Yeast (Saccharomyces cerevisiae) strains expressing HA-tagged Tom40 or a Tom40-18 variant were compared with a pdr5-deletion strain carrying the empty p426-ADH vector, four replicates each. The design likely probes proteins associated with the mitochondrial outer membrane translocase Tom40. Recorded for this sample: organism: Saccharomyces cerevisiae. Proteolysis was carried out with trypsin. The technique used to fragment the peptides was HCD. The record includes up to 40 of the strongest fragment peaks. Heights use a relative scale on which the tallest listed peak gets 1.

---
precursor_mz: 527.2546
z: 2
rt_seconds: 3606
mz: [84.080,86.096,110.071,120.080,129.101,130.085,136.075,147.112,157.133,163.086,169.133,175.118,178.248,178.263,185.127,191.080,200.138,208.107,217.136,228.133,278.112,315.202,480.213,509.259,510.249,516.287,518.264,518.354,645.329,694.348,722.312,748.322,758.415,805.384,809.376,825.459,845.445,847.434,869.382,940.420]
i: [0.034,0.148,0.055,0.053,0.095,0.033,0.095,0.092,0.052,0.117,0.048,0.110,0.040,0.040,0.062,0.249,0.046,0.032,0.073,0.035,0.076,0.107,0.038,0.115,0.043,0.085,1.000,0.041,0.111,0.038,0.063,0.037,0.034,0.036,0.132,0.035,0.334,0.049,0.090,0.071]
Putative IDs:
1) LAFNQAM(ox)DK	firm
Modifications: oxidation on M7
Error: -1.4 ppm
Intensity explained: 24%
Cleavages seen: 6 of 8
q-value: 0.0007
Interpreted peaks: 84.080 immonium K-NH3, 86.096 immonium L/I, 120.080 immonium F, 129.101 y1-H2O, 130.085 y1-NH3, 147.112 y1, 157.133 a2, 185.127 b2, 480.213 y4, 645.329 b6, 722.312 y6, 805.384 y7-CH4SO, 869.382 y7, 940.420 y8